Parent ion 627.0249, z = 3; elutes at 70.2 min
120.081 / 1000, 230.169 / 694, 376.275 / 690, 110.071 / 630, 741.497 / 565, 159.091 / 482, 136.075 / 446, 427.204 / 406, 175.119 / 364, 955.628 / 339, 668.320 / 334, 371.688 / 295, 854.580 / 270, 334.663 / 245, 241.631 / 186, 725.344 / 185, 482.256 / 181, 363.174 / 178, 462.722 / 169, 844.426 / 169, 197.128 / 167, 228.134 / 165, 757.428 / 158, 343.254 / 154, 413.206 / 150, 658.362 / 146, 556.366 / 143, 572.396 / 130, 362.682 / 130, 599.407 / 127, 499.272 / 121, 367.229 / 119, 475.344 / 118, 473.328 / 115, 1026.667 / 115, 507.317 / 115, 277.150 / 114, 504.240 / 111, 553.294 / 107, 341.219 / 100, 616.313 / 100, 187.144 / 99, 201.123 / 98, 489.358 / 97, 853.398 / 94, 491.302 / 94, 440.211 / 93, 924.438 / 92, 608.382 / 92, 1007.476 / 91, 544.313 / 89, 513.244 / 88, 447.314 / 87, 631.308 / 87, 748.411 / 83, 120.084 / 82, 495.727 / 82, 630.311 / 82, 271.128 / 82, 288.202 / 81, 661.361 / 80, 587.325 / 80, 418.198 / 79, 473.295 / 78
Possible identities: {"(tmt)-HDADGQATLLNLLLR": "almost certain, 99%"}
PTMs: a TMT 6/10/11-plex tag on the N-terminus; Elemental formula: C79[13C]4H140N23[15N]O25; Precursor mass error: +0.1 ppm; Explained intensity: 49%; Bond coverage: 11 of 14; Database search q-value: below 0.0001; Taxon: Mus musculus; Residues the ladder does not order: L10-L13
Fragment assignments: Imm-H 110.071 | y1 175.119 | internal-LN 228.134 | intact tag 230.169 | b2^2 241.631 | b3^2 277.150 | y2 288.202 | b4^2 334.663 | internal-LLN 341.219 | b5^2 363.174 | b1 367.229 | b6-18^2 418.198 | b6^2 427.204 | b7^2 462.722 | b2 482.256 | b8-18^2 504.240 | b8^2 513.244 | b3 553.294 | b4 668.320 | b5 725.344 | y6 741.497 | y14-17^2 748.411 | b6 853.398 | y7 854.580 | b7 924.438 | y8 955.628 | b8-18 1007.476 | y9 1026.667

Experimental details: Organism of origin: Mus musculus. Recorded for this sample: strain: C57BL/6N; sex: male and female mixed in TMT set. For digestion, trypsin was used. Fragmentation by HCD; spectra measured on Orbitrap Exploris 240.